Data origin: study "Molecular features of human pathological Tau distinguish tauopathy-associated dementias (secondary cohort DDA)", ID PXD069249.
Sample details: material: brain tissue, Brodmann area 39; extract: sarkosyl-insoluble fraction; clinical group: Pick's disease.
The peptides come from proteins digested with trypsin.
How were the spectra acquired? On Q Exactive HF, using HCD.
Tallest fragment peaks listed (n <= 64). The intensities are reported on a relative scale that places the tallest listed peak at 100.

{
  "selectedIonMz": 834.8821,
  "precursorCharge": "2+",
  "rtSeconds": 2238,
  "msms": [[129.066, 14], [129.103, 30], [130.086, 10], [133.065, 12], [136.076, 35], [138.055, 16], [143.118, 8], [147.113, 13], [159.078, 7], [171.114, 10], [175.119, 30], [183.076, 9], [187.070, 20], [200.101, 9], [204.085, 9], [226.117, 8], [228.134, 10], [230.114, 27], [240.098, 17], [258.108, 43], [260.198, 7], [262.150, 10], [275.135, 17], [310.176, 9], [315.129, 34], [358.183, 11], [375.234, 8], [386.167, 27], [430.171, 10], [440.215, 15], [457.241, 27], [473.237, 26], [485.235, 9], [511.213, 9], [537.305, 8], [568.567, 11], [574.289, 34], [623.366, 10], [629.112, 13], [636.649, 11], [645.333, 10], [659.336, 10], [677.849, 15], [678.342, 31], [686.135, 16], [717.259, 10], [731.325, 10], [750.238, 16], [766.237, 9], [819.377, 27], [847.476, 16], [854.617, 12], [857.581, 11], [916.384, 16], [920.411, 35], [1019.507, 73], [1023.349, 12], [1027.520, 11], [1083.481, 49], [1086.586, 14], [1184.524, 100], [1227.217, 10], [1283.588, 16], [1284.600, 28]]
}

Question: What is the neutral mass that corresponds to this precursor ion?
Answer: 1667.750 Da, found by subtracting 1.00728 from the m/z and multiplying the difference by 2.

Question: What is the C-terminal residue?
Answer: Lysine, i.e. K.

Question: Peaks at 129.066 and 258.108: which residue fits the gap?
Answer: gap=129.042; residue=glutamate (E); residue mass=129.043

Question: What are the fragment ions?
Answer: y1+ +K 147.113; y2+ +Y 310.176; y3+ +Y 473.237; y4+ +T 574.289; y5+ +A 645.333; y6+ +C[Propionamide] 819.377; y7+ +T 920.411; y8+ +Y 1083.481; y9+ +T 1184.524; y10+ +V 1283.588; b2+ +AG 129.066; b3+ +E 258.108; b4+ +Q 386.167; b5+ +V 485.235; y1-H2O+ 129.103; y1-NH3+ 130.086; b3-H2O+ 240.098; b7-H2O+ 731.325; a3+ 230.114; a5+ 457.241; internal GE-CO 159.078; internal GE 187.070; internal QV 228.134; internal GEQ 315.129; imm Y 136.076

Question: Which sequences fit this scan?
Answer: AGEQVTYTC[Propionamide]ATYYK
ID confidence: 0.99
Also possible: -

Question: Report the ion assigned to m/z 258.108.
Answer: Identity of m/z 258.108: b3+ - the first 3 residues (AGE), charge 1+.